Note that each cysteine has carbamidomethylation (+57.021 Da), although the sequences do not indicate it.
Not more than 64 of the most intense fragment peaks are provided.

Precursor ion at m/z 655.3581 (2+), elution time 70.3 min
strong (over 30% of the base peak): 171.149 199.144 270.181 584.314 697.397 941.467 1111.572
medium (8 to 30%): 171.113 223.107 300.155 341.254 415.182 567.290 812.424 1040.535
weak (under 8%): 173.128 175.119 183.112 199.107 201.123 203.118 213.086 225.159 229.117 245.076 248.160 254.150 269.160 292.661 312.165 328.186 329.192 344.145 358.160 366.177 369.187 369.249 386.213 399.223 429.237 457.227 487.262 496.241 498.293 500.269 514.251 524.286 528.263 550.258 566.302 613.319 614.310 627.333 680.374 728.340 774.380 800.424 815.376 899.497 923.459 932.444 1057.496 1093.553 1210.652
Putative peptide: VVAVEDIPTGPGR, 99%
Calculated mass: 1308.7038 Da; Precursor mass error: -1.6 ppm; Explained intensity: 89%; Bonds covered: 10 of 12; Protein: Xanthine dehydrogenase family protein, medium subunit (SPOA0412, Q5LKG9); Residues: 142-154; Taxon: Ruegeria pomeroyi; Order taken from the database: P11-G12
What each peak is: 171.113 internal-VA; 171.149 a2; 175.119 y1; 199.107 internal-PT; 199.144 b2; 201.123 internal-VE-CO; 229.117 internal-VE; 245.076 internal-ED; 270.181 b3; 292.661 y6²⁺; 300.155 internal-AVE; 312.165 y3-NH3; 329.192 y3; 341.254 a4; 344.145 internal-VED; 358.160 internal-EDI; 369.187 y4-NH3; 369.249 b4; 386.213 y4; 399.223 internal-VAVE; 415.182 internal-AVED; 457.227 internal-VEDI; 487.262 y5; 498.293 b5; 566.302 y6-H2O; 567.290 y6-NH3; 584.314 y6; 613.319 b6; 680.374 y7-NH3; 697.397 y7; 812.424 y8; 923.459 y9-H2O; 941.467 y9; 1040.535 y10; 1093.553 y11-H2O; 1111.572 y11

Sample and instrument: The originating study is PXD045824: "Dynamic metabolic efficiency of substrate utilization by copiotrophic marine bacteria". Organisms in this study: Alteromonas macleodii and Ruegeria pomeroyi DSS-3. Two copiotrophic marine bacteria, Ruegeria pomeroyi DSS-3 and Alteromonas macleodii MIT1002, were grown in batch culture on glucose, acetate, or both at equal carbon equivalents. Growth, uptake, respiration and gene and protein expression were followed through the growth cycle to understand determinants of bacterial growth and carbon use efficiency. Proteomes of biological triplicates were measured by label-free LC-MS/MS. Digestion protease: trypsin. Analysis was carried out on Orbitrap Fusion.